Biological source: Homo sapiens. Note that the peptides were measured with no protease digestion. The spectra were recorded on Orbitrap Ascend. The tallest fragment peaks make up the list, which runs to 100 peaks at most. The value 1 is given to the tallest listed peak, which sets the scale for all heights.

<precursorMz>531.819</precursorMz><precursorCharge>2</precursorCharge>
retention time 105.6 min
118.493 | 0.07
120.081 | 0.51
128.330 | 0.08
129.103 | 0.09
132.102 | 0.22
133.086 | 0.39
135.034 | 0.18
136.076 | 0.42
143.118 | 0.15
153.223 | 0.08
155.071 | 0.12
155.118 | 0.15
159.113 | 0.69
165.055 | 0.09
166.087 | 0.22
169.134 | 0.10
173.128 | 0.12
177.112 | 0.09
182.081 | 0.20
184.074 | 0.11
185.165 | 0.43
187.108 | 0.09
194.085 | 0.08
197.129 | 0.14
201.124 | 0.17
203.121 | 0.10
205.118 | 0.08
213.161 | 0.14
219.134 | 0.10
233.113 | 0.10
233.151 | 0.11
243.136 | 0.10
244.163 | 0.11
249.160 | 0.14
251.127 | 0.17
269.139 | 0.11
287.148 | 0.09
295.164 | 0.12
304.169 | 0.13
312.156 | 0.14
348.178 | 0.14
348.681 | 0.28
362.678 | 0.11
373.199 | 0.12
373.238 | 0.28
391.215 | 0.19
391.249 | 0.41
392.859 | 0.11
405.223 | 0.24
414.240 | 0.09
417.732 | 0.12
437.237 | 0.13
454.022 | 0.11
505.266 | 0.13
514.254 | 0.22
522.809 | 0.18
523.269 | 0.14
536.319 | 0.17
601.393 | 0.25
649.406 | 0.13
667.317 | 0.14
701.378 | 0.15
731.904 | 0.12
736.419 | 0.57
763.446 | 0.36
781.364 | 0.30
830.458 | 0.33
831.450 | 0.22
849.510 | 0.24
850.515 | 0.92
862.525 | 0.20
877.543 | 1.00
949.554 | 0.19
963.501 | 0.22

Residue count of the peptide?
Peptide length = 9 residues.

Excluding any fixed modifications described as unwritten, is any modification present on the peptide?
No reportable modification.

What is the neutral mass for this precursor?
1061.623 Da, obtained as 2 × (m/z − 1.00728).

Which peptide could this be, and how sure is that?
#1 ISVNIFRTL: 99%

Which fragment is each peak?
132.10  y1
233.15  y2
536.32  y4
649.41  y5
763.45  y6
862.53  y7
949.55  y8
201.12  b2
414.24  b4
173.13  a2
522.81  parent-18(2+)
120.08  immonium F

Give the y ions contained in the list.
y1, y2, y4, y5, y6, y7 and y8.

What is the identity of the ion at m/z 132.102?
Identity of m/z 132.102: y1 - the last residue (L), charge 1+.

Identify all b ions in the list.
b2 and b4.

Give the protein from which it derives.
Serine/threonine-protein phosphatase 2A 56 kDa regulatory subunit beta isoform (PPP2R5B, Q15173), residues 133 to 141.